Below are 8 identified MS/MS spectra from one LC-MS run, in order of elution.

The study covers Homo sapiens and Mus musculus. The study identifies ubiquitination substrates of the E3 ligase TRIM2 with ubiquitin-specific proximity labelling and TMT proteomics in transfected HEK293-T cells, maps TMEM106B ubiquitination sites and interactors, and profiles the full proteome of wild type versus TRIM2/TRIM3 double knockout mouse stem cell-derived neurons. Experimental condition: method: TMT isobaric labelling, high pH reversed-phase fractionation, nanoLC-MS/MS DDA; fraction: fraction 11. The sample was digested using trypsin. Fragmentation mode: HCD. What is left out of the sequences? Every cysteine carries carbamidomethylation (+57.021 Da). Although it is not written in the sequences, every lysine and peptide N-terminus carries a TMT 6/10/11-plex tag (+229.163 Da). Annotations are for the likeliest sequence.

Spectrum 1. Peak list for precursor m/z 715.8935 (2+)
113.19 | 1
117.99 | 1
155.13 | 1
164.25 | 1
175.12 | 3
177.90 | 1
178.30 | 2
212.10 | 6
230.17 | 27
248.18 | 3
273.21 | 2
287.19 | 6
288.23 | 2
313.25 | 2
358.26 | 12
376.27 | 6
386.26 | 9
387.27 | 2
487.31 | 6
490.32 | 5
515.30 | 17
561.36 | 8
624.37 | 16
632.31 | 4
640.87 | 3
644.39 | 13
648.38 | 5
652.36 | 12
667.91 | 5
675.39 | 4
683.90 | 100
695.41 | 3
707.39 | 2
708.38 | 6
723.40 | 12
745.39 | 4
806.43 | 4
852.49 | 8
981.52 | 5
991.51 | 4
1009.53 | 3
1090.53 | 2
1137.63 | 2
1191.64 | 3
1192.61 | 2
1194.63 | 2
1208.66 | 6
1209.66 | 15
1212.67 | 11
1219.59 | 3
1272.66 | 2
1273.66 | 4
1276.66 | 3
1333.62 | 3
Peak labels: 230.17 is tag ion, 287.19 is b1, 358.26 is a2, 376.27 is y1, 386.26 is b2, 487.31 is a3, 490.32 is y2, 515.30 is b3, 561.36 is y3, 624.37 is a4, 644.39 is y4-64, 652.36 is b4, 683.90 is precursor-64^2, 707.39 is precursor-17^2, 723.40 is b5, 806.43 is b6-64, 852.49 is y6-64, 991.51 is b8-64
Candidates:
#1 GVEHAM[Oxidation]ANK - very high, 99%
Modified residues: oxidation on M6
Precursor mass error: -2.0 ppm
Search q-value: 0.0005

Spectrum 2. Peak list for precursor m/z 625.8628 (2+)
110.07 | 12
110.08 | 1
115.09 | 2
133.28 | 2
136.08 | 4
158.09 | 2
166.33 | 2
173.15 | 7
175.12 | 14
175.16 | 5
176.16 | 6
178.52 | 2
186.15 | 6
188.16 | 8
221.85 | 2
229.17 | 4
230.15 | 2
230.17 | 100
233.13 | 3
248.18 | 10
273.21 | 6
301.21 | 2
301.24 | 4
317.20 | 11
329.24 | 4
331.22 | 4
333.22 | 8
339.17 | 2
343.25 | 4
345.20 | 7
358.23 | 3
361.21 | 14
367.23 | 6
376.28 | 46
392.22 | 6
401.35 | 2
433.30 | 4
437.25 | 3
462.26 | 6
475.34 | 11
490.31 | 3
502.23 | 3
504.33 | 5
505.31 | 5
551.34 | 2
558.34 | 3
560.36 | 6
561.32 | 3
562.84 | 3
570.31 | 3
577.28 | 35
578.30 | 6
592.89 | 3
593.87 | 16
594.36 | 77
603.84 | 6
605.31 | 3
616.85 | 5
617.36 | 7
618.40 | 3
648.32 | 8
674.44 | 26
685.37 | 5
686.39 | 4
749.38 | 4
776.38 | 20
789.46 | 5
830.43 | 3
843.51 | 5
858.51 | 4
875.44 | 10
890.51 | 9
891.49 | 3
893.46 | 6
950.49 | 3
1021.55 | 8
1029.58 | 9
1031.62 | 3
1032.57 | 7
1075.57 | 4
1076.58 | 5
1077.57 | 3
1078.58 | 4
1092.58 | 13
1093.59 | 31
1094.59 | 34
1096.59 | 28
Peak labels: 230.17 is tag ion, 333.22 is a1, 361.21 is b1, 376.28 is y1, 437.25 is y6-17^2, 462.26 is b2, 475.34 is y2, 577.28 is b3, 616.85 is precursor-18^2, 617.36 is precursor-17^2, 648.32 is b4, 674.44 is y4, 776.38 is b5, 789.46 is y5, 875.44 is b6, 890.51 is y6
Candidates:
#1 MTDAQVK - very high, 99%
Modified residues: only the fixed ones
Precursor mass error: +0.4 ppm
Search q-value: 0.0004

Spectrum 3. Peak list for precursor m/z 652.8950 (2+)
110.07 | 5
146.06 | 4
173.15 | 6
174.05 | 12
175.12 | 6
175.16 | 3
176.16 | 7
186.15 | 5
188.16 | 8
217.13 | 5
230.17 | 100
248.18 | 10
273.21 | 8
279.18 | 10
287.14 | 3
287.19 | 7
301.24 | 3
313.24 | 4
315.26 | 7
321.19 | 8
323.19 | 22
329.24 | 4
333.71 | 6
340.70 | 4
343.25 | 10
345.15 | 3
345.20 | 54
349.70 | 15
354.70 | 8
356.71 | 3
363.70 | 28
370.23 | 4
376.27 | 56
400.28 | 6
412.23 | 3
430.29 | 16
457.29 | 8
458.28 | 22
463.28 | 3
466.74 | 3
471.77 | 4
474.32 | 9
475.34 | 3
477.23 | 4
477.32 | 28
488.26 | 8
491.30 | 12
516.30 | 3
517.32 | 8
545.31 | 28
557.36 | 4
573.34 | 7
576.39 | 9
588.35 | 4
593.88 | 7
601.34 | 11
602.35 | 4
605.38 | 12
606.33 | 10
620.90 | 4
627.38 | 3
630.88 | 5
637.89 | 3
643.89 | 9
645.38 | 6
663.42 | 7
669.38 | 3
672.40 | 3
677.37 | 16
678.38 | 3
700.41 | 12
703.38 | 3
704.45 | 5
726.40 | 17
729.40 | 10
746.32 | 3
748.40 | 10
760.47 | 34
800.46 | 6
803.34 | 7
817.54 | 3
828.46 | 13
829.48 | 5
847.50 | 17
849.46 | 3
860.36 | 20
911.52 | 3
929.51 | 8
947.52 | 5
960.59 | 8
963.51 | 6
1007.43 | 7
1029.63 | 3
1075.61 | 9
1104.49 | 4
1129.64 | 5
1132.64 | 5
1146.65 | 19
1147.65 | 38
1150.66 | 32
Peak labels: 230.17 is tag ion, 345.20 is b1, 376.27 is y1, 430.29 is a2, 458.28 is b2, 477.32 is y2, 517.32 is a3, 545.31 is b3, 576.39 is y3, 643.89 is precursor-18^2, 663.42 is y4, 729.40 is b5, 760.47 is y5, 800.46 is a6, 828.46 is b6, 847.50 is y6, 929.51 is b7, 960.59 is y7
Candidates:
#1 DISPSVTK - very high, 99%
Modified residues: only the fixed ones
Precursor mass error: +0.1 ppm
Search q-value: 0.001

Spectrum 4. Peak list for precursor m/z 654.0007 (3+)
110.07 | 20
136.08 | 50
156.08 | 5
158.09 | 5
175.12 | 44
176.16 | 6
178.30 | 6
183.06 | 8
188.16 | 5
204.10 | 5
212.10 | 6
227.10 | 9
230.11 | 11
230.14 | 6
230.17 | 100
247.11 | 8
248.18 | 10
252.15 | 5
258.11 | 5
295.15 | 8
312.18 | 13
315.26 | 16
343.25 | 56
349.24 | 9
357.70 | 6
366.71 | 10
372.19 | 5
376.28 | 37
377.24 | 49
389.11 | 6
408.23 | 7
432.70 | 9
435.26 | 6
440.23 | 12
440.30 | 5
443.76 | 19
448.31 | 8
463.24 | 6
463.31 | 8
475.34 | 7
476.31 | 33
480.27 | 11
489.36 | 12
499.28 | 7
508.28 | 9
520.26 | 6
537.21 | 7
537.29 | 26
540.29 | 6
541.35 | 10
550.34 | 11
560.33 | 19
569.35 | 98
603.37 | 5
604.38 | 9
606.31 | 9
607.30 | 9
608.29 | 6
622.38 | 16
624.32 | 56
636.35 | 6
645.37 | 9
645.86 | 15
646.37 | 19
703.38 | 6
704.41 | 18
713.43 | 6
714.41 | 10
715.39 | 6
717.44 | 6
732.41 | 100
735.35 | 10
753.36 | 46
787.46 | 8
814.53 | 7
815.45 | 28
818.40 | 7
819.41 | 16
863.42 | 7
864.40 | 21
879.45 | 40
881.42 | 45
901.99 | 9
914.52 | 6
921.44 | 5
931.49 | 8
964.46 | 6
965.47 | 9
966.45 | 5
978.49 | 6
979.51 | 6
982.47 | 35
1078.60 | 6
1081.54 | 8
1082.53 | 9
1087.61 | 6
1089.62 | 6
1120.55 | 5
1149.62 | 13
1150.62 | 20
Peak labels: 110.07 is Imm-H, 136.08 is Imm-Y, 158.09 is y1-17, 175.12 is y1, 212.10 is int TQ-18, 227.10 is int PE, 230.11 is int TQ, 230.17 is tag ion, 258.11 is int QE, 295.15 is y2-17, 312.18 is y2, 315.26 is a1, 343.25 is b1, 432.70 is y8-17^2, 463.24 is y4-17, 480.27 is y4, 520.26 is y5-17, 537.21 is int PEYM[Oxidation], 537.29 is y5, 541.35 is a3, 569.35 is b3, 606.31 is y6-18, 624.32 is y6, 714.41 is b4-18, 732.41 is b4, 735.35 is y7-18, 753.36 is y7, 815.45 is b5-64, 863.42 is y8-18, 864.40 is y8-17, 879.45 is b5, 881.42 is y8, 914.52 is b6-64, 964.46 is y9-18, 982.47 is y9, 1081.54 is y10
Candidates:
#1 LPEYM[Oxidation]VTQESGPAHR - very high, 99%
Modified residues: oxidation on M5
Precursor mass error: +4.1 ppm
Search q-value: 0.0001

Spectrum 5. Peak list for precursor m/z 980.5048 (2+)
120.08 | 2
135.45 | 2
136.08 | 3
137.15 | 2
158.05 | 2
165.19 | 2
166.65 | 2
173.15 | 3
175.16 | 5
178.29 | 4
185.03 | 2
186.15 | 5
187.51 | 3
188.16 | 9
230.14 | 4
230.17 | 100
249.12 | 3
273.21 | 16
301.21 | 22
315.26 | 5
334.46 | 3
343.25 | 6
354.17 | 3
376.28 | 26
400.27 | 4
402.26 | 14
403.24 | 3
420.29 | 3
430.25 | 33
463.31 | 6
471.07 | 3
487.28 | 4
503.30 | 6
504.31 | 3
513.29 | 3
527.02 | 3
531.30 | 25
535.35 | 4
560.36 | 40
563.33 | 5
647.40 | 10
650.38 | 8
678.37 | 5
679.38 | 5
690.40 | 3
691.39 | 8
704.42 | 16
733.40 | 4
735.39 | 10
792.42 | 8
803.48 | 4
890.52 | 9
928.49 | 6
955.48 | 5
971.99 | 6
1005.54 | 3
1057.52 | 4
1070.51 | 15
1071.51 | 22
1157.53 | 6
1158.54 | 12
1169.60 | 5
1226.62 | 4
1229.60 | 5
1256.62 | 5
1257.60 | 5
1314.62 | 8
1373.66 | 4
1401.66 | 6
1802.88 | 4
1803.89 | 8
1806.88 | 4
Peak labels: 120.08 is Imm-F, 136.08 is Imm-Y, 230.17 is tag ion, 249.12 is int TF, 273.21 is a1, 301.21 is b1, 376.28 is y1, 402.26 is a2, 430.25 is b2, 463.31 is y2, 503.30 is a3, 513.29 is b3-18, 531.30 is b3, 560.36 is y3, 647.40 is y4, 650.38 is a4, 678.37 is b4, 704.42 is y5, 735.39 is b5, 792.42 is b6, 803.48 is y6, 890.52 is y7, 955.48 is b7, 971.99 is precursor-17^2, 1005.54 is y8, 1070.51 is b8, 1157.53 is b9
Candidates:
#1 AETFGGYDSVGSPSK - very high, 99%
Modified residues: only the fixed ones
Precursor mass error: -2.1 ppm
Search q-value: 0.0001

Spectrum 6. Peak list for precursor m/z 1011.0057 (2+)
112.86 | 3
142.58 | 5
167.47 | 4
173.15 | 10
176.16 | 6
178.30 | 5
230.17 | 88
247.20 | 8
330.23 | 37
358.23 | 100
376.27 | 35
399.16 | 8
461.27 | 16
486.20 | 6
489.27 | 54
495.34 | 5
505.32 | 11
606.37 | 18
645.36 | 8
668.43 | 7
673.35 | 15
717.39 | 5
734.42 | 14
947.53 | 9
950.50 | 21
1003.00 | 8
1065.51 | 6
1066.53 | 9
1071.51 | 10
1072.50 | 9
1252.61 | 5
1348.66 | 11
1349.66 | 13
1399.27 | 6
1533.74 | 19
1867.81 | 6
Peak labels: 230.17 is tag ion, 330.23 is a1, 358.23 is b1, 376.27 is y1, 399.16 is int PWD, 461.27 is a2, 486.20 is int SPWD, 489.27 is b2, 505.32 is y2, 606.37 is y3, 645.36 is a4, 673.35 is b4, 717.39 is y4-17, 734.42 is y4, 950.50 is y6, 1071.51 is b7, 1348.66 is y9, 1349.66 is y9 M+1
Candidates:
#1 QMPSPWDSEQTEK - very high, 99%
Modified residues: only the fixed ones
Precursor mass error: -0.4 ppm
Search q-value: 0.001

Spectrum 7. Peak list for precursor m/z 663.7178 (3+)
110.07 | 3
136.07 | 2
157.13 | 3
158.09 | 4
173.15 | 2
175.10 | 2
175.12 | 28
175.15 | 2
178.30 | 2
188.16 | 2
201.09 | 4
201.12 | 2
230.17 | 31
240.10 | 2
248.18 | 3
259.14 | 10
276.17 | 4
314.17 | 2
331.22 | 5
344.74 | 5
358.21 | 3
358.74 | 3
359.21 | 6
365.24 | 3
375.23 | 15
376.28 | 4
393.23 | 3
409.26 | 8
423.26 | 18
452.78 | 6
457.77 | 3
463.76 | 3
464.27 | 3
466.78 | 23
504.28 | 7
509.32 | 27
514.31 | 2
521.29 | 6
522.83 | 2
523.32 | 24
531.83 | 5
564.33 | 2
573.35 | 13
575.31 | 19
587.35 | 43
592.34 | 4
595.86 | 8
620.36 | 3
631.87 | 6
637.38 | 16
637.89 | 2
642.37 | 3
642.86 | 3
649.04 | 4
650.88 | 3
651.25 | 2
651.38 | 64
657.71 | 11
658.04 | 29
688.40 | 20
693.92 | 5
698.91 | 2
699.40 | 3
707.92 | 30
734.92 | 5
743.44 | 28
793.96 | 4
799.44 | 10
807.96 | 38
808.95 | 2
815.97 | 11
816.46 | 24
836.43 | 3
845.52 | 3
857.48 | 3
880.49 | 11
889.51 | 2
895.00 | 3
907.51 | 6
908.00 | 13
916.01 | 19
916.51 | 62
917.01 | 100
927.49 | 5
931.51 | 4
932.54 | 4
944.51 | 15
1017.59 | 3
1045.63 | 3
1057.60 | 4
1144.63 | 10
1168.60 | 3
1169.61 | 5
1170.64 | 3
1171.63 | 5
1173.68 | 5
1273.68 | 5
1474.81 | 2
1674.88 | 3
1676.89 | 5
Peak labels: 158.09 is y1-17, 175.12 is y1, 201.09 is int AE, 201.12 is int SL, 230.17 is tag ion, 259.14 is y2-17, 276.17 is y2, 314.17 is int LAE, 331.22 is a1, 358.21 is y3-17, 358.74 is b2^2, 359.21 is b1, 375.23 is y3, 423.26 is b3^2, 457.77 is b4-18^2, 463.76 is y8-18^2, 466.78 is b4^2, 504.28 is y4, 514.31 is b5-18^2, 523.32 is b5^2, 575.31 is y5, 587.35 is b6^2, 642.37 is b7-18^2, 642.86 is b7-17^2, 651.38 is b7^2, 657.71 is precursor-18^3, 658.04 is precursor-17^3, 688.40 is y6, 698.91 is b8-18^2, 699.40 is b8-17^2, 707.92 is b8^2, 734.92 is b9-17^2, 743.44 is b9^2, 807.96 is b10^2, 815.97 is y12^2, 816.46 is y7, 845.52 is b3, 857.48 is b11^2, 927.49 is y8-17, 932.54 is b4, 944.51 is y8, 1045.63 is b5, 1057.60 is y9, 1144.63 is y10, 1173.68 is b6, 1273.68 is y11
Candidates:
#1 EKESLQQLAEVTR - very high, 99%
Modified residues: only the fixed ones
Precursor mass error: +0.4 ppm
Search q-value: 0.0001

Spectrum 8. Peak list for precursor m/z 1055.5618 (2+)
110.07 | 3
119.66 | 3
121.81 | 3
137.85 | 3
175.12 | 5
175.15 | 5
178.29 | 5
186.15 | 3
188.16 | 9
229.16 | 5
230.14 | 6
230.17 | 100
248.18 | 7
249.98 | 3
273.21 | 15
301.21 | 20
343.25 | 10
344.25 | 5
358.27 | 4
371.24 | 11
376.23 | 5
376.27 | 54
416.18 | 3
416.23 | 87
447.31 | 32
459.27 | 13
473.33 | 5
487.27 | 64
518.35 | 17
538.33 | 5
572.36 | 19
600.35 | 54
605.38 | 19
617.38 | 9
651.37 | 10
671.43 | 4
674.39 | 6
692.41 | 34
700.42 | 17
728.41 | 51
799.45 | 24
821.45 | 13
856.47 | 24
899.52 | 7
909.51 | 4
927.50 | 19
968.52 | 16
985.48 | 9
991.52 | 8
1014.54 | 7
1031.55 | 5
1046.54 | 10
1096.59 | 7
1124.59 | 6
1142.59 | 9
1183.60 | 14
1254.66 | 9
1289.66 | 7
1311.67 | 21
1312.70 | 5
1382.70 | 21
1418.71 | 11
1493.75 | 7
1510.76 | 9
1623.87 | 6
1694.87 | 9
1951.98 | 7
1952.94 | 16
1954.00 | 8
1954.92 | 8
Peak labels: 230.17 is tag ion, 273.21 is a1, 301.21 is b1, 358.27 is y1-18, 376.27 is y1, 416.23 is b2, 447.31 is y2, 459.27 is a3, 487.27 is b3, 518.35 is y3, 572.36 is a4, 600.35 is b4, 605.38 is y4, 674.39 is y5-18, 692.41 is y5, 700.42 is a5, 728.41 is b5, 799.45 is b6, 821.45 is y6, 856.47 is b7, 927.50 is b8, 968.52 is y7, 1014.54 is b9, 1096.59 is y8, 1124.59 is b10-18, 1142.59 is b10, 1183.60 is y9, 1254.66 is y10, 1289.66 is b11, 1311.67 is y11, 1382.70 is y12, 1418.71 is b12, 1493.75 is y13-17, 1510.76 is y13, 1623.87 is y14, 1694.87 is y15
Candidates:
#1 ADALQAGASQFESSAAK - very high, 99%
Modified residues: only the fixed ones
Precursor mass error: -0.8 ppm
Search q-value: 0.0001